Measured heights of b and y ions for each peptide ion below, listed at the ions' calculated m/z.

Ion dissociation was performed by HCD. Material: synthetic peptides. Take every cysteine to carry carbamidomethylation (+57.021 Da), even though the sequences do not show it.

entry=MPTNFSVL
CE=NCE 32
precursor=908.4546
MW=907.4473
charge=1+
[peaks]
- 229.101 27 = b2
- 231.170 10 = y2
- 330.148 58 = b3
- 444.191 99 = b4
- 591.260 100 = b5
- 678.292 60 = b6
- 777.414 19 = y7
END

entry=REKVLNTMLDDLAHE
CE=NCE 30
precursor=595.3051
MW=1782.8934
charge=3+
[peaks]
- 148.060 42 = y1
- 285.119 95 = y2
- 313.703 7 = b5++
- 356.156 24 = y3
- 370.724 5 = b6++
- 414.246 5 = b3
- 421.248 18 = b7++
- 469.241 17 = y4
- 486.768 14 = b8++
- 513.314 18 = b4
- 543.310 6 = b9++
- 584.267 19 = y5
- 600.824 18 = b10++
- 626.398 27 = b5
- 658.337 45 = b11++
- 699.294 75 = y6
- 714.879 8 = b12++
- 740.441 21 = b6
- 750.398 8 = b13++
- 812.378 100 = y7
- 818.927 6 = b14++
- 841.489 5 = b7
- 943.419 35 = y8
- 972.530 6 = b8
- 1044.467 16 = y9
- 1158.510 7 = y10
END

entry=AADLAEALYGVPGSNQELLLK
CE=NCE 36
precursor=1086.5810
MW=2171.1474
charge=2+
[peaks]
- 143.081 16 = b2
- 147.113 11 = y1
- 258.108 75 = b3
- 260.197 16 = y2
- 371.193 51 = b4
- 373.281 10 = y3
- 442.230 31 = b5
- 486.365 18 = y4
- 571.272 43 = b6
- 615.408 11 = y5
- 642.309 34 = b7
- 755.393 9 = b8
- 857.509 6 = y7
- 918.457 2 = b9
- 944.541 4 = y8
- 975.478 1 = b10
- 1001.563 5 = y9
- 1098.615 100 = y10
- 1197.684 5 = y11
- 1254.705 15 = y12
- 1417.769 10 = y13
- 1530.853 3 = y14
END

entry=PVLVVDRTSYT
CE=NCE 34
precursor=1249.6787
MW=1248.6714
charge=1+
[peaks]
- 197.128 41 = b2
- 310.213 84 = b3
- 409.281 62 = b4
- 508.349 18 = b5
- 623.376 14 = b6
- 627.310 100 = y5
- 779.477 19 = b7
- 841.405 9 = y7
- 880.525 7 = b8
- 967.557 9 = b9
- 1130.620 29 = b10
END

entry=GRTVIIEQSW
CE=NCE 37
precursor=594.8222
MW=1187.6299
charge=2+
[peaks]
- 205.097 88 = y1
- 214.130 10 = b2
- 292.129 60 = y2
- 315.178 9 = b3
- 414.246 18 = b4
- 492.777 4 = b9++
- 527.330 80 = b5
- 640.414 64 = b6
- 769.457 100 = b7
- 897.515 43 = b8
- 984.547 26 = b9
END

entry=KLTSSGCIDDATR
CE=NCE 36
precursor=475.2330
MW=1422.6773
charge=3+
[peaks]
- 175.119 36 = y1
- 242.186 7 = b2
- 276.167 10 = y2
- 343.234 4 = b3
- 347.204 56 = y3
- 430.266 4 = b4
- 462.231 52 = y4
- 517.298 7 = b5
- 574.320 17 = b6
- 577.258 100 = y5
- 690.342 29 = y6
- 734.350 25 = b7
- 907.394 1 = y8
END

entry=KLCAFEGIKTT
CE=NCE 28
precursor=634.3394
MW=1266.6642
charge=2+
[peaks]
- 120.066 7 = y1
- 221.113 30 = y2
- 242.186 16 = b2
- 349.208 40 = y3
- 402.217 7 = b3
- 473.254 7 = b4
- 519.314 11 = y5
- 524.286 5 = b9++
- 574.810 100 = b10++
- 620.323 11 = b5
- 648.356 7 = y6
- 749.365 14 = b6
- 795.425 7 = y7
- 806.387 21 = b7
- 866.462 9 = y8
- 919.471 96 = b8
- 1026.492 25 = y9
- 1047.566 32 = b9
- 1139.577 14 = y10
END

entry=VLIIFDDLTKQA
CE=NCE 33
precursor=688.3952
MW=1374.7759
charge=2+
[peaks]
- 213.160 100 = b2
- 218.114 11 = y2
- 326.244 42 = b3
- 346.208 18 = y3
- 439.328 5 = b4
- 447.256 10 = y4
- 560.340 4 = y5
- 675.367 5 = y6
- 790.394 8 = y7
- 816.450 2 = b7
- 937.463 21 = y8
- 1050.547 15 = y9
- 1163.631 9 = y10
- 1276.715 1 = y11
END

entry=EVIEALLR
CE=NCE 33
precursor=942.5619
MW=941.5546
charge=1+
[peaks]
- 175.119 100 = y1
- 229.118 31 = b2
- 342.202 26 = b3
- 471.245 16 = b4
- 472.324 82 = y4
- 542.282 61 = b5
- 655.366 29 = b6
- 813.519 25 = y7
END

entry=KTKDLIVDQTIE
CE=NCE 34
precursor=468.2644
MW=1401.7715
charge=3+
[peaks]
- 148.060 100 = y1
- 230.150 2 = b2
- 261.145 9 = y2
- 350.224 4 = b6++
- 358.245 2 = b3
- 399.758 4 = b7++
- 457.271 14 = b8++
- 473.272 3 = b4
- 521.301 8 = b9++
- 571.824 5 = b10++
- 586.356 8 = b5
- 699.440 13 = b6
- 798.508 11 = b7
- 913.535 8 = b8
- 1041.594 4 = b9
- 1142.642 3 = b10
END

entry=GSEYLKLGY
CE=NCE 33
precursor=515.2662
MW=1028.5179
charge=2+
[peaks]
- 145.061 32 = b2
- 182.081 47 = y1
- 239.103 33 = y2
- 274.103 18 = b3
- 297.186 3 = y5++
- 352.187 18 = y3
- 378.718 4 = y6++
- 424.729 2 = b8++
- 437.167 7 = b4
- 480.282 100 = y4
- 550.251 4 = b5
- 593.366 83 = y5
- 756.429 56 = y6
- 791.430 7 = b7
- 848.451 8 = b8
- 885.472 11 = y7
END